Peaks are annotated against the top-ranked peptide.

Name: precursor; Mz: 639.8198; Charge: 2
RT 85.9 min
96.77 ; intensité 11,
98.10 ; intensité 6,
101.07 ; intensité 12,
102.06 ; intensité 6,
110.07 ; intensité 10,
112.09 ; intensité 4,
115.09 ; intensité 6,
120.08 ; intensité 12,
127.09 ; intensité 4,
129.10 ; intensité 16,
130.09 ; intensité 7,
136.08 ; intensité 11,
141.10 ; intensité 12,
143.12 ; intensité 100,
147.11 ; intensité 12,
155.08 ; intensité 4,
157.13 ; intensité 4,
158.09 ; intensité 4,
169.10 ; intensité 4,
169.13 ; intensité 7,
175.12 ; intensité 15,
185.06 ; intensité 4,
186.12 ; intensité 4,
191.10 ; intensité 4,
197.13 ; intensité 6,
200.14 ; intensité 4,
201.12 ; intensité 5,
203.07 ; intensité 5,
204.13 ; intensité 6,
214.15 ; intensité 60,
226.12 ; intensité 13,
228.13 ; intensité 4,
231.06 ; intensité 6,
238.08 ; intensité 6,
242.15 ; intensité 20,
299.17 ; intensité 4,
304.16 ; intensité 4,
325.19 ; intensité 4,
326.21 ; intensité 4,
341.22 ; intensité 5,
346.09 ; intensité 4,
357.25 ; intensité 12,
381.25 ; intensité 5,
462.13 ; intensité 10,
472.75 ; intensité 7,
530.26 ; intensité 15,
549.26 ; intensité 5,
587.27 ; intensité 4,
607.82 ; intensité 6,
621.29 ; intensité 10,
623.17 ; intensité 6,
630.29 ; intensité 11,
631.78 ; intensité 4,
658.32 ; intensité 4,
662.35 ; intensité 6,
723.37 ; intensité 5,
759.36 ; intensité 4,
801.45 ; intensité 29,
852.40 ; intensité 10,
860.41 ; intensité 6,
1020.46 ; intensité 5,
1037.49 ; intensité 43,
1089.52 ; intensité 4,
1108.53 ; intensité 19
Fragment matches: y1 +K = 147.11, y6 = 723.37, y7 +E = 852.40, y9 +GQ = 1037.49, y10 +A = 1108.53, b2 +[+57.0215]-LA = 242.15, b3 +G = 299.17, y1-H2O = 129.10, y1-NH3 = 130.09, y9-NH3 = 1020.46, a1 = 143.12, a2 = 214.15, immonium Q = 101.07, immonium E = 102.06, immonium F = 120.08
Candidates, best first: {"[+57.0215]-LAGQEDNTFVK": "75%"}
Precursor neutral mass: 1277.625 Da

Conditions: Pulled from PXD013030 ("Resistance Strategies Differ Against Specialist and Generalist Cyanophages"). Sample conditions: organism: Synechococcus; treatment: cyanophage infection. Digest: trypsin. Peptides were fragmented with HCD and the spectra were recorded on Q Exactive.